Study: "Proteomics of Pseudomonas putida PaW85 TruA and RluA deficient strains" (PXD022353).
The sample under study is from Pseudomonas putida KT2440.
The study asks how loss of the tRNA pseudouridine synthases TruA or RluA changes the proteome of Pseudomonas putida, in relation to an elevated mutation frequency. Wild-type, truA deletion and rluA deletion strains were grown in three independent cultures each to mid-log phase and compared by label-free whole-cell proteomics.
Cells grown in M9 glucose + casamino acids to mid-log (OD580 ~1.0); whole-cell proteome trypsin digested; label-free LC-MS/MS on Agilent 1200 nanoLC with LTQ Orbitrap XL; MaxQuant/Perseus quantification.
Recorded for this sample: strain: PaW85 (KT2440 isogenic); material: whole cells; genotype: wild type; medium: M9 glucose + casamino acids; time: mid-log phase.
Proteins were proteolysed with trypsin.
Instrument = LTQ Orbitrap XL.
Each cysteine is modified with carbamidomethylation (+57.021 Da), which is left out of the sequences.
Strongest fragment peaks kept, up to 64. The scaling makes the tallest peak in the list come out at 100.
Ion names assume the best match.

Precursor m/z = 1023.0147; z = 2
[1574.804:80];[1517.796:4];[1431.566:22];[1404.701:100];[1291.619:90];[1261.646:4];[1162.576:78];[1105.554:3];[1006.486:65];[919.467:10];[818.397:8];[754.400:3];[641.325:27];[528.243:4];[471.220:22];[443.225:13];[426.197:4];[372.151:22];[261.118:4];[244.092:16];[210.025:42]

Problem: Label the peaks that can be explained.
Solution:
  818.397 y7
  919.467 y8 +T
  1006.486 y9 +S
  1105.554 y10 +V
  1162.576 y11 +G
  1291.619 y12 +E
  1404.701 y13 +I
  1517.796 y14 +I
  1574.804 y15 +G
  244.092 b3 +AGD
  372.151 b4 +Q
  471.220 b5 +V
  528.243 b6 +G
  641.325 b7 +I
  754.400 b8 +I
  443.225 a5

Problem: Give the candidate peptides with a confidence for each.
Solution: AGDQVGIIEGVSTTTNAQQR, high

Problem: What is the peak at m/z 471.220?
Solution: For m/z 471.220, the assignment is b5: the first 5 residues (AGDQV), charge 1+.

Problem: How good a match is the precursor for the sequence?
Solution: The theoretical m/z is 1023.0165, which gives an error of -1.8 ppm.

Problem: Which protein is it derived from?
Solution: Ribose ABC transporter, periplasmic ribose-binding subunit (rbsB, Q88K38), residues 164 to 183.

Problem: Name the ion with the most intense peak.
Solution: The ion at m/z 1404.701 is y13, corresponding to the last 13 residues (IEGVSTTTNAQQR), charge 1+.